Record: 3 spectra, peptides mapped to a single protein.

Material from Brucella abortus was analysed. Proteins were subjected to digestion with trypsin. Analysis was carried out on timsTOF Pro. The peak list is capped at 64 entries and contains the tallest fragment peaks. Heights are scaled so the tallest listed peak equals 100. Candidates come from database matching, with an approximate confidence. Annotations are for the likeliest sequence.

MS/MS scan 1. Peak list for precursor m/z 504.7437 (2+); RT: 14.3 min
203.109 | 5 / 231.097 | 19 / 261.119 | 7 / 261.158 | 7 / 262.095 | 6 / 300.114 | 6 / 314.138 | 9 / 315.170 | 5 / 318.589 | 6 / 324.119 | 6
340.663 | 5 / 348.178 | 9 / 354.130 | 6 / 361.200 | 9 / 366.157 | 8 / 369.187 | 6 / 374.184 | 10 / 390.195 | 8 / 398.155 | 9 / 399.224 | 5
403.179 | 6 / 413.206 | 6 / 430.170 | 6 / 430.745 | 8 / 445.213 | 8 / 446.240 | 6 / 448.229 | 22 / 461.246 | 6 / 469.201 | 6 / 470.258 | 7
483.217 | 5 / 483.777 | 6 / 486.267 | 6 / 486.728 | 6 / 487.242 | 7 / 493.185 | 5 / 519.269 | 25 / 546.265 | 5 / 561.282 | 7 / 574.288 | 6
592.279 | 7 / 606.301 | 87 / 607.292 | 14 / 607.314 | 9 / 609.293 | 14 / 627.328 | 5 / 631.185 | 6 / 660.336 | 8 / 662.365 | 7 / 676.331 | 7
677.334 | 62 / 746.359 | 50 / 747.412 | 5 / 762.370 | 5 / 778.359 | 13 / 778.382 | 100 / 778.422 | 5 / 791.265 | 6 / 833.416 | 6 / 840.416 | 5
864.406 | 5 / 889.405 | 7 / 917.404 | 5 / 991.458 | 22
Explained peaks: 361.200 is y(2)+ +WR, 448.229 is y(3)+ +S, 519.269 is y(4)+ +A, 606.301 is y(5)+ +S, 677.334 is y(6)+ +A, 778.382 is y(7)+ +T, 231.097 is b(2)+ +TE, 403.179 is b(4)+ +TA, 889.405 is y(8)-H2O+, 445.213 is y(8)-H2O++, 314.138 is b(3)-H2O+
Peptide call: TETASASWR - near certain, 99%

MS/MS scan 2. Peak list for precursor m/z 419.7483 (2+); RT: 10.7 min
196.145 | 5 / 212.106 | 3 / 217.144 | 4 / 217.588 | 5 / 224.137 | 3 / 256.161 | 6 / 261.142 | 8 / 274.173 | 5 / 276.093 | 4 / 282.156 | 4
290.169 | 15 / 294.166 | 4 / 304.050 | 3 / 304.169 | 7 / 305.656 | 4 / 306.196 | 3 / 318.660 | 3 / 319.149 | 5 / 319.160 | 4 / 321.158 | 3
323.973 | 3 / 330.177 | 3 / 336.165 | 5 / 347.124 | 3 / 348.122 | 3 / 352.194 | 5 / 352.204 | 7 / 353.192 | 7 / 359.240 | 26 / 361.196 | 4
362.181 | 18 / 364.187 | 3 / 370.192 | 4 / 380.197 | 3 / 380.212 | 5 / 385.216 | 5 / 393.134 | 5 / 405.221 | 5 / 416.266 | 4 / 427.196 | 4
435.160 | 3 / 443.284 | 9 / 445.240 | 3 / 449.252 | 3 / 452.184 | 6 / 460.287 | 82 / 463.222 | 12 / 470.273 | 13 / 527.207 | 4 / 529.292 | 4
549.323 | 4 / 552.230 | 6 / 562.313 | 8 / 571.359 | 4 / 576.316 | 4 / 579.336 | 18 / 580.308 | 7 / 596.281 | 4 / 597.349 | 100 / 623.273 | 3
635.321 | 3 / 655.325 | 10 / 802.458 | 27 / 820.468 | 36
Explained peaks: 359.240 is y(3)+ +LAR, 460.287 is y(4)+ +T, 597.349 is y(5)+ +H, 579.336 is y(5)-H2O+, 290.169 is y(5)-H2O++, 224.137 is b(2)-H2O+, 361.196 is b(3)-H2O+, 362.181 is b(3)-NH3+, 463.222 is b(4)-NH3+, 576.316 is b(5)-NH3+
Peptide call: QLHTLAR - very likely, 95%

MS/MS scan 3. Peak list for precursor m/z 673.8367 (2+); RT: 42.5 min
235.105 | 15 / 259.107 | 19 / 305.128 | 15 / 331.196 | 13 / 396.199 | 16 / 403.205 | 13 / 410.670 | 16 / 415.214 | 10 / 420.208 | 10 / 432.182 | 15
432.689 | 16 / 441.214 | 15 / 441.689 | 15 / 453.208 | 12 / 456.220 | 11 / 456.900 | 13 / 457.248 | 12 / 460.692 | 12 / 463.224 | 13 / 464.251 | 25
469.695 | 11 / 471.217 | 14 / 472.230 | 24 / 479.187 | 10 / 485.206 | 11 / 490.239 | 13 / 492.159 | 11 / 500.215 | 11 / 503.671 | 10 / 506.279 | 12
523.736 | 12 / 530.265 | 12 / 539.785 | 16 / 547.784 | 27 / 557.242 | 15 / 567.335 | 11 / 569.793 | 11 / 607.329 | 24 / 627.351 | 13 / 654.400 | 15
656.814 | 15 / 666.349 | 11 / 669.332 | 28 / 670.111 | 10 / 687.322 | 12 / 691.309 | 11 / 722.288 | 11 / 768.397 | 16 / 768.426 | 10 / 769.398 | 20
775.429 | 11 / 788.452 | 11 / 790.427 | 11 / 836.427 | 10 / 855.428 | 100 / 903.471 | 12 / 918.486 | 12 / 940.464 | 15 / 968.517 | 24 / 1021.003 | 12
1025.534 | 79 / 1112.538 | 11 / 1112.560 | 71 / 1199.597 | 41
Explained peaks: 441.214 is y(3)+ +YMK, 669.332 is y(5)+ +LD, 768.397 is y(6)+ +V, 855.428 is y(7)+ +S, 968.517 is y(8)+ +L, 1025.534 is y(9)+ +G, 1112.560 is y(10)+ +S, 1199.597 is y(11)+ +S, 235.105 is b(2)+ +FS, 547.784 is y(10)-H2O++
Peptide call: FSSGLSVLDYMK - near certain, 99%

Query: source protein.
Histidinol dehydrogenase (hisD, Q57F99).

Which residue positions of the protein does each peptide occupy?
QLHTLAR (288-294), TETASASWR (295-303), FSSGLSVLDYMK (378-389).

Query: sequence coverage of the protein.
7% of the sequence (28 out of 430 residues).